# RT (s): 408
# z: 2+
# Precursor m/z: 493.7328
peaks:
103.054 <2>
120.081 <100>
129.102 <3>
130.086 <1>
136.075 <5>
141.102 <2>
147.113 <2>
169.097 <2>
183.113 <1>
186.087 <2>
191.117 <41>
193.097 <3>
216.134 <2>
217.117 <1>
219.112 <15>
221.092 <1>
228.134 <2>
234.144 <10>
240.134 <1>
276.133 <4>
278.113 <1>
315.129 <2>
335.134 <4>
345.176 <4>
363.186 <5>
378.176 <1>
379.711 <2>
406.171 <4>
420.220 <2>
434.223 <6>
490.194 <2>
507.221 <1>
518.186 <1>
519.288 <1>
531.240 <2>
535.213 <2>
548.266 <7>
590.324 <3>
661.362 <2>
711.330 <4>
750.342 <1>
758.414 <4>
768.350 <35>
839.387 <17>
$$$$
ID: FAGYNAESK
How sure: 99%
Elemental formula: C44H63N11O15 | Explained intensity: 90% | Backbone bonds with an ion: 8 of 8 | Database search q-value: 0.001 | Protein match: Large ribosomal subunit protein uL18 (rpl5, Q54XX3) | Location: 180-188 | Species: Dictyostelium discoideum
Peak labels:
147.11 y1
234.14 y2
363.19 y3
434.22 y4
548.27 y5
711.33 y6
768.35 y7
839.39 y8
219.11 b2
276.13 b3
129.10 y1-H2O
130.09 y1-NH3
216.13 y2-H2O
217.12 y2-NH3
345.18 y3-H2O
531.24 y5-NH3
750.34 y7-H2O
191.12 a2
186.09 internal-NA
193.10 internal-GY-CO
221.09 internal-GY
278.11 internal-YN
315.13 internal-NAE
335.13 internal-GYN
406.17 internal-AGYN
120.08 F immonium
136.08 Y immonium

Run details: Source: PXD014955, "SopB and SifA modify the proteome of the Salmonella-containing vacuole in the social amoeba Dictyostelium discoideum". Species in the dataset: Dictyostelium discoideum and Salmonella enterica subsp. enterica serovar Typhimurium str. 14028S. Sample conditions: fraction: gel slice 7. Digestion: trypsin. Data were collected with HCD fragmentation on Q Exactive.